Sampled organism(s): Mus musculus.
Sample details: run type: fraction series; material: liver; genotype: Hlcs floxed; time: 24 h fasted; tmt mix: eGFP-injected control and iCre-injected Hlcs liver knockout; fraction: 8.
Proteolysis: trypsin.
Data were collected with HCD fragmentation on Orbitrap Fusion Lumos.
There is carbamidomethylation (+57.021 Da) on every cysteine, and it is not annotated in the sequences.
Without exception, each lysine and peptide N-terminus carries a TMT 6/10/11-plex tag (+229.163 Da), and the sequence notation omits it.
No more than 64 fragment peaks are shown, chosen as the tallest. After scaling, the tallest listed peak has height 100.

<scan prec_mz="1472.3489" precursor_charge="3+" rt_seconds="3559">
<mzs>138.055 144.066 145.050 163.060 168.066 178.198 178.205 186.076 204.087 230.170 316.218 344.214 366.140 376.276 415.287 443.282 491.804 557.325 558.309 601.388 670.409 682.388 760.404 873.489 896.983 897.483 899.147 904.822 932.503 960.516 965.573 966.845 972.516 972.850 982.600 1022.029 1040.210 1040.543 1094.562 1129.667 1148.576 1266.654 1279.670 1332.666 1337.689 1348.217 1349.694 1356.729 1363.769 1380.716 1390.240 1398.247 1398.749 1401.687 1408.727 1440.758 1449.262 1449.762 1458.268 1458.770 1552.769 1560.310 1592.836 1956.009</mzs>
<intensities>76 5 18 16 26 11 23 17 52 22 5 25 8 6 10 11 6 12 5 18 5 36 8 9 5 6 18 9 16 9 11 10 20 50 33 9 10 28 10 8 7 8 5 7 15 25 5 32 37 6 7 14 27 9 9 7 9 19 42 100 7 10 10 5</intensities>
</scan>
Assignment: NVNISYTVNDSFFPQRPQK and an N-glycan of composition HexNAc2Hex8 (+1702.581 Da), position not fixed by the fragments (strong)
Neutral mass: 4414.025 Da
Fragment assignments: 138.06 ox HexNAc fragment; 144.07 ox HexNAc fragment; 168.07 ox HexNAc-2H2O; 186.08 ox HexNAc-H2O; 204.09 ox HexNAc; 230.17 cleaved tag; 316.22 a1; 344.21 b1; 366.14 ox HexHexNAc; 376.28 y1; 415.29 a2; 443.28 b2; 491.80 y6^2; 557.33 b3; 601.39 y3; 670.41 b4; 682.39 y9^2; 896.98 y13^2; 897.48 y13^2+i; 904.82 Y0^3; 965.57 y6-NH3; 972.52 Y1^3; 972.85 Y1^3+i; 982.60 y6; 1022.03 y15^2; 1040.21 Y2^3; 1040.54 Y2^3+i; 1129.67 y7; 1332.67 b10-NH3; 1349.69 b10; 1356.73 Y0^2; 1363.77 y9; 1458.27 Y1^2; 1458.77 Y1^2+i; 1592.84 y11